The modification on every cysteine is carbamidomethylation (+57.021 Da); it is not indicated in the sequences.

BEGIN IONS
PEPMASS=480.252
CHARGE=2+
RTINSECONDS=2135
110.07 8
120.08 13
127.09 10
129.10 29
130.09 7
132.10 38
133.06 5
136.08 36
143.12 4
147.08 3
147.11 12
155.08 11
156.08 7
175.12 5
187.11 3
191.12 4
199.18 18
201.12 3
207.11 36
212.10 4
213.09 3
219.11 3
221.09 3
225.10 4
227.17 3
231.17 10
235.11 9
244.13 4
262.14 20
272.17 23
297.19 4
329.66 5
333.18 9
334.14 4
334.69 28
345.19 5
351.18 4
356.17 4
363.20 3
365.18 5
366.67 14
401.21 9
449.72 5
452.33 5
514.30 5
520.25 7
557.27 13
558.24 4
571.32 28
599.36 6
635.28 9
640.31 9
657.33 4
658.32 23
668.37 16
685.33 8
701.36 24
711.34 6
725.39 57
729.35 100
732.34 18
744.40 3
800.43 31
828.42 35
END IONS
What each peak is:
mz,ion
175.12,y1 +R
272.17,y2 +P
401.21,y3 +E
514.30,y4 +I
571.32,y5 +G
668.37,y6 +P
334.69,y6 2+
725.39,y7 +G
363.20,y7 2+
235.11,b2 +AY
207.11,a2
212.10,int. GPG
136.08,imm(Y)
Possible peptides:
  AYGPGIEPR: 0.99
Modified residues: none
Chemical formula: C43H66N12O13
Calculated monoisotopic mass: 958.4872 Da
Cleavages seen: 7 of 8
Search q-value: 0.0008
Order taken from the database: A1-Y2

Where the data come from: The material is from Danio rerio. Experimental condition: material: gut; genotype: wild type. Enzyme: trypsin. Instrument: Orbitrap Exploris 480 (fragmentation by HCD).